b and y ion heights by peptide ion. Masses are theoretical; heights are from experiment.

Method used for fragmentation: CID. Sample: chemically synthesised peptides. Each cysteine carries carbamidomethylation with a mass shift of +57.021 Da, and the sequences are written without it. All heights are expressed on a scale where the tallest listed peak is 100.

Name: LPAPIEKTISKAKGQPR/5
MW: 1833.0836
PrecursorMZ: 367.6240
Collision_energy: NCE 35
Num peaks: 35
136.5895 1 y2++
195.7871 2 y5+++
200.6188 2 y3++
219.4661 1 y6+++
262.1645 3 y7+++
282.1812 1 b3+
328.8698 14 y9+++
379.2340 14 b4+
400.2303 10 y3+
417.2553 8 b12+++
425.7553 5 b8++
448.2649 29 y12+++
459.9536 5 b13+++
478.9608 3 b14+++
482.2973 2 b9++
492.8011 54 y9++
521.6470 1 b15+++
525.8134 2 b10++
541.9896 100 y15+++
543.3250 92 y10++
574.3405 1 y16+++
585.3467 6 y5+
607.3724 14 y11++
621.3607 2 b6+
625.3793 1 b12++
656.3839 5 y6+
671.8937 7 y12++
689.4268 1 b13++
728.4357 3 y13++
749.4556 1 b7+
776.9621 1 y14++
781.9669 1 b15++
784.4788 1 y7+
850.5033 1 b8+
871.5108 1 y8+

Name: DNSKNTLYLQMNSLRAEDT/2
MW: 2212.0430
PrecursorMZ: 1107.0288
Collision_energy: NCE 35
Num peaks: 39
317.1092 1 b3+
364.1351 1 y3+
435.1722 1 y4+
445.2041 1 b4+
525.2667 1 b9++
559.2471 4 b5+
589.2960 1 b10++
591.2733 6 y5+
639.3113 1 y11++
654.8163 1 b11++
660.2947 3 b6+
704.3574 5 y6+
755.3538 4 b13++
773.3788 8 b7+
791.3893 8 y7+
889.9464 7 b15++
905.4323 14 y8+
925.4649 5 b16++
936.4421 6 b8+
948.9778 9 y16++
989.9862 28 b17++
992.4938 14 y17++
1036.4728 22 y9+
1047.4996 100 b18++
1049.5153 58 y18++
1049.5262 58 b9+
1164.5314 20 y10+
1177.5848 5 b10+
1277.6155 30 y11+
1308.6252 3 b11+
1422.6682 4 b12+
1440.6787 33 y12+
1509.7002 1 b13+
1553.7628 10 y13+
1622.7843 2 b14+
1654.8105 9 y14+
1768.8534 9 y15+
1778.8854 1 b15+
1896.9484 1 y16+

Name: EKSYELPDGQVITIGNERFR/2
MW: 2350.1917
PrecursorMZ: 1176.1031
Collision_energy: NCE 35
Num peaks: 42
345.1768 1 b3+
478.2885 4 y3+
508.2402 1 b4+
574.2669 1 b10++
607.3311 1 y4+
637.2828 1 b5+
680.3432 1 b12++
695.3835 23 y12++
721.3740 1 y5+
750.3668 5 b6+
752.8970 2 y13++
778.3954 3 y6+
787.4091 1 b14++
801.4233 6 y14++
847.4196 1 b7+
857.9654 25 y15++
891.4796 2 y7+
922.4867 2 y16++
937.4625 1 b17++
962.4465 32 b8+
992.5272 4 y8+
1004.0184 4 y17++
1015.5131 1 b18++
1019.4680 1 b9+
1047.5343 12 y18++
1105.6113 2 y9+
1111.5818 24 y19++
1147.5266 1 b10+
1204.6797 1 y10+
1246.5950 1 b11+
1332.7383 1 y11+
1359.6791 1 b12+
1389.7598 100 y12+
1460.7268 1 b13+
1504.7866 1 y13+
1573.8108 1 b14+
1601.8395 2 y14+
1630.8323 1 b15+
1714.9235 1 y15+
1744.8752 1 b16+
1843.9661 1 y16+
1873.9178 1 b17+

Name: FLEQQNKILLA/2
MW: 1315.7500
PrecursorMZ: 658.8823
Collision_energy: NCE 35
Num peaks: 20
203.1390 6 y2+
261.1598 3 b2+
316.2231 4 y3+
336.2262 1 y6++
390.2024 3 b3+
429.3072 2 y4+
501.2744 10 b8++
518.2609 3 b4+
528.8060 2 y9++
557.8164 67 b9++
614.3585 100 b10++
646.3195 5 b5+
671.4450 2 y6+
760.3624 6 b6+
799.5036 1 y7+
888.4574 6 b7+
927.5622 1 y8+
1001.5414 16 b8+
1056.6047 1 y9+
1114.6255 36 b9+

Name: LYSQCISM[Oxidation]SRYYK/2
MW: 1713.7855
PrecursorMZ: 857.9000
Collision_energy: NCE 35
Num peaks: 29
277.1547 8 b2+
310.1761 15 y2+
364.1867 2 b3+
432.2076 1 y6++
473.2395 16 y3+
492.2453 4 b4+
532.2657 2 y8++
612.2810 9 y9++
621.7839 7 b10++
629.3406 12 y4+
652.2759 8 b5+
676.3103 19 y10++
703.3156 11 b11++
716.3726 26 y5+
719.8263 100 y11++
765.3600 13 b6+
784.8472 12 b12++
801.3580 18 y12++
863.4080 5 y6+
950.4400 63 y7+
999.4274 10 b8+
1063.5240 17 y8+
1086.4595 2 b9+
1223.5547 24 y9+
1242.5605 12 b10+
1351.6133 2 y10+
1405.6239 19 b11+
1438.6454 9 y11+
1568.6873 12 b12+

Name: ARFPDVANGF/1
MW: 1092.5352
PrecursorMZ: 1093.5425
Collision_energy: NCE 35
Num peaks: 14
337.1506 1 y3+
375.2139 3 b3+
408.1878 1 y4+
472.2667 2 b4+
507.2562 1 y5+
587.2936 100 b5+
622.2831 2 y6+
686.3621 9 b6+
719.3359 8 y7+
757.3992 4 b7+
866.4043 13 y8+
871.4421 11 b8+
928.4636 24 b9+
1022.5054 2 y9+

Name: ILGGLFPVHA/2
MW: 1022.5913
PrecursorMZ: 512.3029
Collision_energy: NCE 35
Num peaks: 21
227.1139 32 y2+
227.1754 32 b2+
284.1969 8 b3+
285.6554 1 y5++
326.1823 1 y3+
341.2183 11 b4+
342.1974 8 y6++
370.7081 2 y7++
399.2189 1 y8++
423.2350 28 y4+
454.3024 29 b5+
455.7609 12 y9++
570.3035 47 y5+
601.3708 19 b6+
683.3875 6 y6+
698.4236 1 b7+
740.4090 7 y7+
797.4304 100 y8+
797.4920 100 b8+
910.5145 4 y9+
934.5509 1 b9+